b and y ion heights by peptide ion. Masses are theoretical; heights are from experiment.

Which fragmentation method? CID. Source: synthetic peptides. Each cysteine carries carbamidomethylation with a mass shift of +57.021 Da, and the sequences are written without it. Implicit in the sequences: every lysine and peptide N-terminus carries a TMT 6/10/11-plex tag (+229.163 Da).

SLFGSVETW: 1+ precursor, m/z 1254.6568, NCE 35
430.2863; 9 [b2]
577.3547; 19 [b3]
621.2878; 1 [y5]
634.3762; 13 [b4]
721.4082; 35 [b5]
820.4766; 39 [b6]
825.3777; 2 [y7]
938.4618; 2 [y8]
949.5192; 100 [b7]
1050.5669; 92 [b8]

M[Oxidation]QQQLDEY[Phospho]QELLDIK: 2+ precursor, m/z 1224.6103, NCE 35
376.2757; 27 [y1]
377.2056; 7 [b1]
489.3598; 100 [y2]
505.2642; 7 [b2]
604.3867; 34 [y3]
633.3228; 7 [b3]
717.4708; 21 [y4]
730.3678; 3 [y9++]
761.3813; 17 [b4]
787.8813; 3 [y10++]
830.5549; 25 [y5]
844.4233; 2 [y11++]
874.4654; 19 [b5]
908.4526; 9 [y12++]
959.5975; 10 [y6]
972.4819; 12 [y13++]
989.4924; 65 [b6]
1036.5111; 10 [y14++]
1087.6560; 11 [y7]
1118.5349; 26 [b7]
1330.6857; 22 [y8]
1361.5646; 21 [b8]
1459.7283; 33 [y9]
1489.6232; 7 [b9]
1574.7552; 30 [y10]
1618.6658; 12 [b10]
1687.8394; 17 [y11]
1731.7499; 10 [b11]
1815.8978; 4 [y12]
1844.8339; 21 [b12]
1943.9564; 4 [y13]
1959.8608; 50 [b13]

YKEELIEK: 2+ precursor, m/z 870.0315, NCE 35
376.2757; 96 [y1]
393.2336; 10 [b1]
505.3183; 70 [y2]
561.3340; 17 [b5++]
617.8760; 25 [b6++]
618.4024; 40 [y3]
673.9184; 30 [y7++]
682.3973; 31 [b7++]
731.4865; 63 [y4]
750.4915; 40 [b2]
879.5340; 36 [b3]
989.5717; 38 [y6]
1008.5766; 64 [b4]
1121.6606; 58 [b5]
1234.7448; 74 [b6]
1346.8296; 30 [y7]
1363.7874; 100 [b7]